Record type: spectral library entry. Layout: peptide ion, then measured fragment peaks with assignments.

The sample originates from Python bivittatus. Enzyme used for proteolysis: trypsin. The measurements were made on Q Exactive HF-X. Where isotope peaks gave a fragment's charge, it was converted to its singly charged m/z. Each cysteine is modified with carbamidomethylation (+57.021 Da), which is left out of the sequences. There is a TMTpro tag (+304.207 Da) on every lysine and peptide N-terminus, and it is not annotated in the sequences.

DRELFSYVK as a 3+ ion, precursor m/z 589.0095
```text
MZ=1608.893|INT=999
MZ=1765.015|INT=952 <precursor>
MZ=1603.877|INT=611
MZ=1444.742|INT=289
MZ=451.320|INT=283 <y1>
MZ=896.534|INT=225
MZ=1215.634|INT=194 <b7>
MZ=136.076|INT=180 <Y immonium>
MZ=1187.640|INT=172 <a7>
MZ=120.081|INT=165 <F immonium>
MZ=1454.781|INT=161
MZ=1314.702|INT=154 <b8>
MZ=1590.870|INT=145
MZ=110.072|INT=141
MZ=550.389|INT=140 <y2>
MZ=688.359|INT=134 <b3-17>
MZ=1450.764|INT=120
MZ=1286.708|INT=113 <a8>
MZ=230.170|INT=105
MZ=1052.569|INT=99 <b6>
MZ=1460.808|INT=91
MZ=1456.778|INT=88
MZ=1535.853|INT=87
MZ=1345.781|INT=82 <y8>
MZ=1332.713|INT=81
MZ=1227.698|INT=81
MZ=1586.860|INT=76
MZ=1426.718|INT=71
MZ=801.443|INT=71 <b4-17>
MZ=1471.738|INT=70
MZ=1452.770|INT=69
MZ=323.225|INT=68
MZ=305.214|INT=68 <whole tag>
MZ=420.242|INT=67 <b1>
MZ=1482.771|INT=66
MZ=800.485|INT=65 <y4>
MZ=1442.743|INT=63
MZ=290.181|INT=63
MZ=937.542|INT=59 <a5>
MZ=1436.751|INT=59
MZ=713.453|INT=57 <y3>
MZ=1199.702|INT=52
MZ=705.386|INT=50 <b3>
MZ=965.538|INT=49 <b5>
MZ=1532.841|INT=48
MZ=233.180|INT=47
MZ=1371.705|INT=46
MZ=1448.763|INT=45
MZ=1632.875|INT=43
MZ=677.390|INT=42 <a3>
MZ=1636.887|INT=42
MZ=1024.576|INT=41 <a6>
MZ=1189.661|INT=41
MZ=623.327|INT=40
MZ=993.587|INT=40
MZ=825.496|INT=40
MZ=518.344|INT=39
MZ=1432.740|INT=38
MZ=293.194|INT=37
MZ=175.119|INT=36
MZ=1185.644|INT=34
MZ=1378.726|INT=33
MZ=222.157|INT=33
MZ=288.675|INT=31 <b2^2+>
```
Assignment confidence: confident

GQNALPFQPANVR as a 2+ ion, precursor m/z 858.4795
```text
MZ=1559.830|INT=999
MZ=1715.951|INT=935 <precursor>
MZ=1554.814|INT=543
MZ=928.500|INT=429 <y8>
MZ=788.459|INT=309 <b5>
MZ=675.375|INT=209 <b4>
MZ=1542.807|INT=139
MZ=556.321|INT=130 <y5>
MZ=1698.925|INT=96
MZ=604.338|INT=96 <b3>
MZ=1041.584|INT=88 <y9>
MZ=175.119|INT=79 <y1>
MZ=1537.790|INT=74
MZ=539.294|INT=69 <y5-17>
MZ=1226.665|INT=68 <y11>
MZ=1112.621|INT=67 <y10>
MZ=1486.790|INT=58
MZ=230.170|INT=58
MZ=760.464|INT=55 <a5>
MZ=362.236|INT=54 <b1>
MZ=373.187|INT=51 <int(PFQ)>
MZ=490.295|INT=50 <b2>
MZ=1160.639|INT=49 <b8>
MZ=647.380|INT=49 <a4>
MZ=911.474|INT=47 <y8-17>
MZ=1583.811|INT=47
MZ=1411.746|INT=43
MZ=1587.827|INT=38
MZ=1483.780|INT=38
MZ=305.214|INT=35 <whole tag>
MZ=1354.722|INT=35 <y12>
MZ=1032.580|INT=33 <b7>
MZ=684.380|INT=30 <y6>
MZ=233.180|INT=26
MZ=283.140|INT=22 <int(PAN)>
MZ=382.208|INT=22 <int(PANV)>
MZ=462.299|INT=21 <a2>
MZ=754.388|INT=20
MZ=371.204|INT=19 <y3-17>
MZ=771.433|INT=17 <b5-17>
MZ=831.449|INT=16 <y7>
MZ=1209.636|INT=15 <y11-17>
MZ=354.214|INT=14
MZ=262.155|INT=14
MZ=1049.606|INT=14
MZ=274.187|INT=14 <y2>
MZ=576.343|INT=14 <a3>
MZ=522.267|INT=13
MZ=1336.697|INT=13
MZ=1468.766|INT=13
MZ=388.231|INT=12 <y3>
MZ=541.277|INT=12 <int(PFQPA)>
MZ=849.473|INT=12 <precursor-18^2+>
MZ=610.299|INT=12
MZ=232.177|INT=11
MZ=1005.517|INT=11
MZ=451.320|INT=11
```
Assignment confidence: confident

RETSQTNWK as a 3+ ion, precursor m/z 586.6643
```text
MZ=1601.857|INT=999
MZ=1758.980|INT=715
MZ=1597.843|INT=460
MZ=1584.833|INT=247
MZ=451.320|INT=236 <y1>
MZ=1121.587|INT=228 <b7>
MZ=1438.708|INT=204
MZ=1447.744|INT=169
MZ=1444.730|INT=155
MZ=637.399|INT=113 <y2>
MZ=159.092|INT=109 <W immonium>
MZ=1580.820|INT=103
MZ=1429.714|INT=89
MZ=1325.680|INT=86
MZ=230.170|INT=85
MZ=1065.691|INT=80
MZ=1280.672|INT=80 <y8-18 M+1>
MZ=1093.590|INT=71 <a7>
MZ=110.072|INT=69
MZ=305.214|INT=69 <whole tag>
MZ=323.225|INT=69
MZ=1454.775|INT=68
MZ=1741.958|INT=66
MZ=1308.667|INT=66
MZ=1446.739|INT=64
MZ=751.443|INT=60 <y3>
MZ=1007.543|INT=58 <b6>
MZ=1279.671|INT=56 <y8-18>
MZ=906.496|INT=55 <b5>
MZ=1420.680|INT=50
MZ=1526.813|INT=50
MZ=1510.789|INT=48
MZ=1435.706|INT=47
MZ=979.549|INT=47 <a6>
MZ=1529.817|INT=45
MZ=1450.747|INT=44
MZ=761.411|INT=44 <b4-17>
MZ=1372.693|INT=43
MZ=1466.707|INT=41
MZ=388.288|INT=41
MZ=1630.852|INT=40
MZ=743.400|INT=39
MZ=233.180|INT=38
MZ=1567.815|INT=38
MZ=1714.955|INT=37
MZ=674.380|INT=36 <b3-17>
MZ=852.488|INT=36 <y4>
MZ=1473.725|INT=35
MZ=1626.839|INT=34
MZ=1426.707|INT=34
MZ=1476.738|INT=34
MZ=620.372|INT=34 <y2-17>
MZ=1077.559|INT=31
MZ=1365.663|INT=30
MZ=580.995|INT=29 <precursor-17^3+>
MZ=778.436|INT=29 <b4>
MZ=1558.840|INT=28
MZ=878.499|INT=26 <a5>
MZ=562.363|INT=26 <a2>
MZ=1024.568|INT=24
MZ=734.415|INT=24 <y3-17>
MZ=1042.511|INT=24
MZ=989.530|INT=24 <b6-18>
MZ=1104.562|INT=24 <b7-17>
```
Assignment confidence: confident

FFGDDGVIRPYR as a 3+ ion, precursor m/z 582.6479
```text
MZ=860.510|INT=999 <y7>
MZ=1589.807|INT=520
MZ=975.536|INT=435 <y8>
MZ=435.235|INT=337 <y3>
MZ=175.119|INT=328 <y1>
MZ=120.081|INT=323 <F immonium>
MZ=687.393|INT=299 <y5-17>
MZ=1745.928|INT=292 <precursor>
MZ=1584.790|INT=264
MZ=110.072|INT=226
MZ=452.283|INT=202 <b1>
MZ=323.225|INT=139
MZ=843.484|INT=139 <y7-17>
MZ=1277.628|INT=132 <y11-17>
MZ=771.401|INT=130 <b4>
MZ=574.311|INT=125 <y4-17>
MZ=943.447|INT=122 <b6>
MZ=1294.653|INT=117 <y11>
MZ=442.273|INT=110
MZ=704.410|INT=107
MZ=1130.558|INT=106 <y10-17>
MZ=886.427|INT=100 <b5>
MZ=418.208|INT=94 <y3-17>
MZ=305.214|INT=90 <whole tag>
MZ=1572.785|INT=84
MZ=1567.769|INT=80
MZ=230.170|INT=76
MZ=263.149|INT=76
MZ=599.352|INT=75 <b2>
MZ=112.087|INT=74 <R-17 immonium>
MZ=958.511|INT=73 <y8-17>
MZ=1138.551|INT=69
MZ=269.170|INT=68
MZ=136.076|INT=60 <Y immonium>
MZ=573.862|INT=60
MZ=253.165|INT=56
MZ=1441.722|INT=54
MZ=424.288|INT=54 <a1>
MZ=1234.619|INT=52
MZ=1087.554|INT=52
MZ=404.283|INT=51
MZ=1083.700|INT=48
MZ=800.478|INT=46
MZ=819.436|INT=45
MZ=158.092|INT=44 <y1-17>
MZ=376.288|INT=43
MZ=658.403|INT=43
MZ=435.151|INT=42 <int(FGDD)>
MZ=656.372|INT=42 <b3>
MZ=991.482|INT=41
MZ=896.533|INT=41
MZ=644.387|INT=40
MZ=451.320|INT=36
MZ=195.125|INT=35
MZ=120.069|INT=34
MZ=1042.516|INT=34 <b7>
MZ=288.084|INT=33 <int(GDD)>
MZ=266.159|INT=32
MZ=233.180|INT=32
MZ=233.129|INT=31
MZ=251.144|INT=31
MZ=426.282|INT=30 <int(GVIR)>
MZ=1252.630|INT=30
MZ=662.401|INT=30
```
Assignment confidence: confident

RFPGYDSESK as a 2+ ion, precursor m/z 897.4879
```text
MZ=1793.966|INT=999 <precursor>
MZ=1637.846|INT=405
MZ=1632.829|INT=284
MZ=1040.548|INT=197 <b6>
MZ=1776.943|INT=87
MZ=754.427|INT=82 <y4>
MZ=1619.820|INT=76
MZ=461.316|INT=50 <b1>
MZ=1615.808|INT=45
MZ=1361.666|INT=42
MZ=230.170|INT=39
MZ=1662.832|INT=36
MZ=1256.623|INT=32 <b8>
MZ=538.352|INT=31 <y2>
MZ=1186.592|INT=30 <y8>
MZ=1564.805|INT=29
MZ=1561.795|INT=25
MZ=608.384|INT=25 <b2>
MZ=580.389|INT=23 <a2>
MZ=305.214|INT=22 <whole tag>
MZ=233.180|INT=21
MZ=451.320|INT=20 <y1>
MZ=888.482|INT=19 <precursor-18^2+>
MZ=419.294|INT=17
MZ=1023.522|INT=16 <b6-17>
MZ=1333.661|INT=15 <y9>
MZ=1489.761|INT=15
MZ=591.357|INT=13 <b2-17>
MZ=444.289|INT=13
MZ=1343.655|INT=12 <b9>
MZ=388.288|INT=11
MZ=1546.781|INT=11
MZ=1603.810|INT=10
```
Assignment confidence: confident